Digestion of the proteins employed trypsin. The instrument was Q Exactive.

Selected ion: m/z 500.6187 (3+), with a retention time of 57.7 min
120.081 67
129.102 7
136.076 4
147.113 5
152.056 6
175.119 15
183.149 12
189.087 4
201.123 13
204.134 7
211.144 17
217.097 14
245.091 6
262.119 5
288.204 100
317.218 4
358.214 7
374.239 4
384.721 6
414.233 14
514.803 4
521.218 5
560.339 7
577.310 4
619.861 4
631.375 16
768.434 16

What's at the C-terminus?
Lysine, symbol K.

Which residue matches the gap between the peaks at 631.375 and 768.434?
gap=137.059; residue=histidine (H); residue mass=137.059

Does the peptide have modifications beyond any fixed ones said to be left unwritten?
None.

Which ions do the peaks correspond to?
* 120.081 = imm F
* 129.102 = y1-18
* 147.113 = y1
* 183.149 = internal PL-28
* 204.134 = y2
* 211.144 = internal PL
* 245.091 = b2-17
* 262.119 = b2
* 317.218 = y3
* 358.214 = internal PLF
* 374.239 = y4
* 384.721 = y8^2+
* 514.803 = y10^2+
* 560.339 = y6
* 619.861 = y12^2+
* 631.375 = y7
* 768.434 = y8

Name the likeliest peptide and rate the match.
FNPLFIHASVGLGK
Confidence in the match: 0.99

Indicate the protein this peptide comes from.
Chromosomal replication initiator protein DnaA (dnaA, Q57G10), residues 187 to 200.

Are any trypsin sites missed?
None.